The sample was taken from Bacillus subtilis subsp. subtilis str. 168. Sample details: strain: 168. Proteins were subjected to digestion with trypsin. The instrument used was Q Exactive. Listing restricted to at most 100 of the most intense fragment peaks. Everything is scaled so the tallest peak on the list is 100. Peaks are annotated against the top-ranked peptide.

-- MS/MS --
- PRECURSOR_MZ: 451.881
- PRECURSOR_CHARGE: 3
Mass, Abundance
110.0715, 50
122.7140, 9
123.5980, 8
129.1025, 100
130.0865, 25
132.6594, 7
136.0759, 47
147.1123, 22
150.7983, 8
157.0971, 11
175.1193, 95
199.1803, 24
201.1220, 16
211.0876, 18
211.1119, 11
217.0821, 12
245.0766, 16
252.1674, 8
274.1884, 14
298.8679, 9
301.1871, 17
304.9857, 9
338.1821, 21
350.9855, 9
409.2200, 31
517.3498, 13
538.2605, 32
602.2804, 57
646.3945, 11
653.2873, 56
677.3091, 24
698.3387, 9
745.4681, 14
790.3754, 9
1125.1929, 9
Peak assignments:
- 175.1193: y1 +R
- 338.1821: y2 +Y
- 409.2200: y3 +A
- 538.2605: y4 +E
- 653.2873: y5 +D
- 301.1871: b3 +KAT
- 602.2804: b6 +ADD
- 217.0821: DE-CO internal
- 245.0766: DE internal
- 136.0759: Imm-Y
Candidates, best first:
  KATADDVDEAYR: 0.99
Modifications: none; Molecular formula: C56H88N16O23; Calculated mass: 1352.6208 Da; Explained intensity: 46%; Observed mass: 1352.621 Da